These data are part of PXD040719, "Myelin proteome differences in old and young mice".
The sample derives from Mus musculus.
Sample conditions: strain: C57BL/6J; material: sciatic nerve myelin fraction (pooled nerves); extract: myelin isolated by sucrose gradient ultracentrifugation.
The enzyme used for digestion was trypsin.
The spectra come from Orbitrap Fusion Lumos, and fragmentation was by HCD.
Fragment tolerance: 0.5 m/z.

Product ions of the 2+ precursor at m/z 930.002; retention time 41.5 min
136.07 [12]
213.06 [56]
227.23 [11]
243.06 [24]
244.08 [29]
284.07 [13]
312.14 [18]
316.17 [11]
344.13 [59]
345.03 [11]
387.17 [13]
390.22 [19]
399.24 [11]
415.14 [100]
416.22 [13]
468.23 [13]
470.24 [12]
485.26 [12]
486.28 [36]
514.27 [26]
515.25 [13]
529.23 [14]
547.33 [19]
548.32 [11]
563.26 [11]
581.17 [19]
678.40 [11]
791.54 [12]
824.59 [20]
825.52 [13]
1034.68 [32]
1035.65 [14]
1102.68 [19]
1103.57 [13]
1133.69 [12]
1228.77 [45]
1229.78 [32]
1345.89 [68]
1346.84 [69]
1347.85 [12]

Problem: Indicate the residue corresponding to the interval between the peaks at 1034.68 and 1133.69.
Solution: Delta = 99.01; match: valine (V) (residue mass 99.07).

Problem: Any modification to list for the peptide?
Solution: No reportable modification.

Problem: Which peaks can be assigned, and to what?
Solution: 244.08 y2, 485.26 y4, 824.59 y7, 1034.68 y9, 1133.69 y10, 1345.89 y12, 213.06 b2, 344.13 b3, 415.14 b4, 514.27 b5, 227.23 y2-NH3, 468.23 y4-NH3, 316.17 a3, 387.17 a4, 486.28 a5, 416.22 b4 isotope

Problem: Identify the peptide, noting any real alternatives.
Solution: PDMAVPDVPLPELQLPK (high, 99%)